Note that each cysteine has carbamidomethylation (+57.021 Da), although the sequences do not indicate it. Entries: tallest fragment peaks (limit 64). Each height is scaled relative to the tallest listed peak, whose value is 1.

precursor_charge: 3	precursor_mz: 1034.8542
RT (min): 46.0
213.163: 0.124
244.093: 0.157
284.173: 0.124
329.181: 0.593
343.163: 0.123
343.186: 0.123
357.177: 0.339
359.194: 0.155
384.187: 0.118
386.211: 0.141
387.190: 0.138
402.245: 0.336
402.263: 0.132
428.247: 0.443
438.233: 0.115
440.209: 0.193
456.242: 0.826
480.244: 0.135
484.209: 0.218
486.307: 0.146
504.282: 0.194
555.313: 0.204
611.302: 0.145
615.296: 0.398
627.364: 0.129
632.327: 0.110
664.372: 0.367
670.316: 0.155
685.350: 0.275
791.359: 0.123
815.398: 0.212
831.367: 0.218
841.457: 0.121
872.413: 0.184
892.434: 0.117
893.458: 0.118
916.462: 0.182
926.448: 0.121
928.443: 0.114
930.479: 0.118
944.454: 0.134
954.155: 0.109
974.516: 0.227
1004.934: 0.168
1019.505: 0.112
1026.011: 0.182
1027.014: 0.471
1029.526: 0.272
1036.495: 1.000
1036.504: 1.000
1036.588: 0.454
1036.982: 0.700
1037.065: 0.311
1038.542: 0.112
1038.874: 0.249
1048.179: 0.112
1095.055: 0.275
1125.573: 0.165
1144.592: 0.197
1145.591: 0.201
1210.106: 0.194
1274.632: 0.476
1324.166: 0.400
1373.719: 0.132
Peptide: GADLVVEMVNETYLQIVDKTEEQTLHK
How sure: 0.90
Other contenders: none
PTMs: none | Molecular formula: C135H220N34O47S | Calculated mass: 3101.5591 Da | Mass error: -5.9 ppm | Share of listed intensity explained: 33% | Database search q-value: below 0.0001 | Measured neutral mass: 3101.541 Da | Residues whose order the peaks leave open: G1-D3, N10-Y13, L14-L25, H26-K27
Fragment matches:
244.093: b3
284.173: y2
329.181: a4
343.163: int VNE
357.177: b4
359.194: int KTE
428.247: a5
438.233: b5-18
456.242: b5
555.313: b6
815.398: b8
841.457: y14^2
1029.526: y17-17^2
1095.055: y18^2
1144.592: y19^2
1210.106: y20^2
1274.632: y21^2
1324.166: y22^2

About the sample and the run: The sample was sourced from Flavobacterium sp. F52. Sample conditions: strain: DSM2064 (UW101); material: whole cells; medium: minimal A medium with xyloglucan. The proteins had been digested by trypsin. Instrument | Orbitrap Fusion.